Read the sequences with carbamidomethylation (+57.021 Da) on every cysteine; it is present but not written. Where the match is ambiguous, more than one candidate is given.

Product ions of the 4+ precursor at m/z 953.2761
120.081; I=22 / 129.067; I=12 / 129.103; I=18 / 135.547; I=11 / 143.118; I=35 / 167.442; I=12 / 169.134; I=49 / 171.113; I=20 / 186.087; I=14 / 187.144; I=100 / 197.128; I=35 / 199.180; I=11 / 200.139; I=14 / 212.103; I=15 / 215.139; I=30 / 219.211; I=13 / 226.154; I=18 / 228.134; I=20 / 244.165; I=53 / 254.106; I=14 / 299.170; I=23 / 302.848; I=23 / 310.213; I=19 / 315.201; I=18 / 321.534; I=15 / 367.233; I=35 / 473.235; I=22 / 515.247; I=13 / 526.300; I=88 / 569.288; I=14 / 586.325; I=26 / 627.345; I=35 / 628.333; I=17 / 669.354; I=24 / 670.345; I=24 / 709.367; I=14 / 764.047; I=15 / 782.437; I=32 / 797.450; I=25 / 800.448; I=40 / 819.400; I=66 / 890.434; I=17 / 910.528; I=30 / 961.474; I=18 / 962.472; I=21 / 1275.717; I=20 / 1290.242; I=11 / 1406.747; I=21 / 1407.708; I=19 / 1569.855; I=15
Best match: TITGSLNIPVIGIGAGNVTDGQILVMHDLLGLTPNAPK
Confidence in the match: good
Formula: C169H285N45O52S | Precursor error: -0.2 ppm | Intensity explained: 64% | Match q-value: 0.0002 | Measured neutral mass: 3809.075 Da | Order not shown by the fragments: T1-I2, T3-I8, P9-V25, H27-L29, G31-L32, P34-N35, P37-K38
Annotation:
129.067,int(GA)
129.103,y1-18
143.118,int(IG-28)
171.113,int(IG)
186.087,int(GQ)
187.144,a2
197.128,b2-18
200.139,int(LN-28)
212.103,int(PN)
215.139,b2
226.154,y2-18
228.134,int(LN)
244.165,y2
299.170,int(GQI)
310.213,int(IPV)
315.201,y3
367.233,int(PVIG)
526.300,y5
627.345,y6
669.354,b7-18
670.345,b7-17
782.437,b8-18
797.450,y8
800.448,b8
910.528,y9
1275.717,y12
1406.747,y13

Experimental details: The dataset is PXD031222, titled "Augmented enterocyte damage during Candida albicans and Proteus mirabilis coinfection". Species listed for the study: Candida albicans and Proteus mirabilis HI4320. Recorded for this sample: strain: HI4320; medium: KBM cell culture medium; treatment: none (unconditioned medium); time: 5 h. The peptides result from digestion with trypsin. The peptides were measured on Q Exactive HF.